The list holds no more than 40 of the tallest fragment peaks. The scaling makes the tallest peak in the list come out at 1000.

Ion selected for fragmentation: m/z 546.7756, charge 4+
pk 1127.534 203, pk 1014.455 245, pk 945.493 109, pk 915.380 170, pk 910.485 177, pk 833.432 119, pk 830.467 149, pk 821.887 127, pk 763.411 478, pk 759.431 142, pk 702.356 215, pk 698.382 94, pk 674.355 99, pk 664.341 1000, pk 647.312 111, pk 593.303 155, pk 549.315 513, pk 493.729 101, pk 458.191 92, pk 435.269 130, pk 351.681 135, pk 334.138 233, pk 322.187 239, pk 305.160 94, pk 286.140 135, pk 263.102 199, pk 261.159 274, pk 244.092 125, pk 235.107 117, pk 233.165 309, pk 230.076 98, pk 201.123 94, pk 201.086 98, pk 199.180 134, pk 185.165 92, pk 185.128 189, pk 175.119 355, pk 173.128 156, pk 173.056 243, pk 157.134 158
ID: DGAGEGQGKDVLFFVDNIFR
How sure: 0.99
Calculated monoisotopic mass: 2183.0647 Da; Explained intensity: 61%; Backbone bonds with an ion: 12 of 19; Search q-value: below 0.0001; Protein match: ATP synthase subunit beta (atpD, A0ABU7IRB7); Protein positions: 266-285; Neutral mass: 2183.073 Da
Marked peaks: 664.341 y5, 549.315 y4, 763.411 y6, 175.119 y1, 233.165 internal-LF-CO, 261.159 internal-LF, 1014.455 b11, 173.056 b2, 322.187 y2, 1127.534 b12, 910.485 y7, 915.380 b10, 435.269 y3, 244.092 b3, 647.312 y5-NH3, 230.076 internal-DN, 305.160 y2-NH3, 458.191 b10++

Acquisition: Derived from Maribacter sp. MAR_2009_72. Experimental condition: strain: MAR_2009_72 (DSM 29384); material: cells; medium: HaHa_100V with 0.3 g/L casamino acids; treatment: galactose; dose: 2 g/L; time: harvest at OD600 0.25. The peptides come from proteins digested with trypsin. Peptides were fragmented with HCD and the spectra were recorded on Q Exactive HF.